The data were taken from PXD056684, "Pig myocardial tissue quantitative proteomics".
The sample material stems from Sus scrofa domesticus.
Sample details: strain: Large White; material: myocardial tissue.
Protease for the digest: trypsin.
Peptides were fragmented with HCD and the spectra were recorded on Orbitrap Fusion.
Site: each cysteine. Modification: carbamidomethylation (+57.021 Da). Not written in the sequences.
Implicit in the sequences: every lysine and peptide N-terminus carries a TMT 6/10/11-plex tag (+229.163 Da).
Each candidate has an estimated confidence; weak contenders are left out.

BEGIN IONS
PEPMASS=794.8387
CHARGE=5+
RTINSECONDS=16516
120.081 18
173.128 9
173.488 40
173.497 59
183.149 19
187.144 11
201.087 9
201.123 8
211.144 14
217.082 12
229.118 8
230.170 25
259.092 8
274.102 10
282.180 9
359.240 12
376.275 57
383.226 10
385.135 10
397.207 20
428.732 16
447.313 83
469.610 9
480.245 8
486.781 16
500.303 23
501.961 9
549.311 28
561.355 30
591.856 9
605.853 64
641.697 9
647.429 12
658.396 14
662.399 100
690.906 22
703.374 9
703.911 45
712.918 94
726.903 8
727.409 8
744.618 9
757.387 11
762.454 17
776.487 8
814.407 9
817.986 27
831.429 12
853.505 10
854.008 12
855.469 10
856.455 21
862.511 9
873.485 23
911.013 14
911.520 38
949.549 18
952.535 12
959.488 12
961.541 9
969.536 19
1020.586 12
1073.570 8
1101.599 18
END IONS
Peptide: SLREEGPVILTPLADTIAEEGDTISLASSITNAK
Confidence: fairly high
Could also be: nothing close
PTMs: only the fixed ones
Formula: C167[13C]8H295N41[15N]2O60
Error: +0.2 ppm
Matched intensity: 60%
Precursor neutral mass: 3969.157 Da
Order taken from the database: S1-V8, L10-T11, P12-L13, I17-L26, S29-I30
Identified fragments: 662.40: y4, 712.92: b11++, 447.31: y2, 605.85: b9++, 376.28: y1, 703.91: b11-H2O++, 561.36: y3, 549.31: b8++, 817.99: b13++, 230.17: intact tag, 397.21: internal PLAD, 183.15: internal PL-CO, 949.55: y7, 658.40: y11-H2O++, 211.14: internal PL, 911.01: b15++, 952.54: b16-H2O++, 854.01: b14++ iso1, 1020.59: y8, 217.08: internal DT, 383.23: internal TPLA, 853.51: b14++, 274.10: internal GDT, 282.18: internal PLA, 862.51: y6, 961.54: b16++, 173.13: internal IS-CO, 201.09: internal AE, 259.09: internal EE, 201.12: internal IS
Probable co-eluting peptide: QAAPCVLFFDELDSIAK/3 at m/z 794.76, with 500.30: b3, 647.43: y4, 757.39: b5, 762.45: y5, 856.46: b6, 969.54: b7